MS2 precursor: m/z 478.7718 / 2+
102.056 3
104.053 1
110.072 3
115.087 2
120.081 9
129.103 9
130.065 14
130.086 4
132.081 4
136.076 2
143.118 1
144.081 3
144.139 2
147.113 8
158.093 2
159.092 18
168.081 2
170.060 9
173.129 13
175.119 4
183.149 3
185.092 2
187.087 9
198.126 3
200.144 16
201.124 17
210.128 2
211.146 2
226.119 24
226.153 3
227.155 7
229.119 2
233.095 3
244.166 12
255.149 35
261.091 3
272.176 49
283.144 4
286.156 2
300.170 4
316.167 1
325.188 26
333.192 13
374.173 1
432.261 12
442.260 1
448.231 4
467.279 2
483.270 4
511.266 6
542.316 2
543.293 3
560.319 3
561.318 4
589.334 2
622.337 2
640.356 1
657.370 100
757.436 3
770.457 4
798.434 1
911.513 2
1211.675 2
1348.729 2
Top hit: WLPQVWK [0.99]
PTMs: none; Molecular formula: C49H69N11O9; Bonds covered: 6 of 6; Protein match: Uncharacterized protein (Tb08.26A17.330, Q57XE3); Taxon: Trypanosoma brucei; Observed mass: 955.529 Da
Peaks accounted for:
  129.103 y1-H2O
  130.086 y1-NH3
  147.113 y1
  159.092 Imm-W
  183.149 internal-LP-CO
  211.146 internal-LP
  226.119 internal-PQ
  272.176 a2
  286.156 internal-VW
  300.170 b2
  316.167 y2-NH3
  325.188 internal-PQV
  333.192 y2
  432.261 y3
  511.266 internal-PQVW
  543.293 y4-NH3
  560.319 y4
  657.370 y5
  770.457 y6

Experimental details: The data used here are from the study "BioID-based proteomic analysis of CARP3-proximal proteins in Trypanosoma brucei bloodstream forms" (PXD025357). The biological material was derived from Trypanosoma brucei. Recorded for this sample: material: cells; time: bloodstream form. Protein cleavage by trypsin. Instrument = Q Exactive. Where isotope peaks gave a fragment's charge, it was converted to its singly charged m/z.